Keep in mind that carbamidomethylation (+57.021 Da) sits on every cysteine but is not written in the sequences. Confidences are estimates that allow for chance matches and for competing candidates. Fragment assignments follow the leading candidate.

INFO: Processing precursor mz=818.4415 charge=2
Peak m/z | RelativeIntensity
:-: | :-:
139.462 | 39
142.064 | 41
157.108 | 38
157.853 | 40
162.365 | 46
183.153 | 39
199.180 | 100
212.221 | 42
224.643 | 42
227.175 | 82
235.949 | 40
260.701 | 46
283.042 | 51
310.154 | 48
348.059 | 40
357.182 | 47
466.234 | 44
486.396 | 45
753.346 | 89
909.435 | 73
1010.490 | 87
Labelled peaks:
466.234: y4+
753.346: y7+ +TAD
909.435: y9+ +GV
1010.490: y10+ +T
227.175: b2+ +II
157.108: y1-H2O+
199.180: a2+
Candidate: IIINTATGVTADYAGR
Match probability: 90%
Modified residues: none
Calculated monoisotopic mass: 1634.8628 Da
Error: +3.5 ppm
From protein: Carcinoembryonic antigen-related cell adhesion molecule 6-like (LOC115568104, A0A671W9N7)
Residues: 61-76
Species: Sparus aurata

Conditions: Sample from Sparus aurata. The sample: material: liver; trial: overcrowding; time: 54 days. Enzyme: trypsin. Spectrometer: Q Exactive.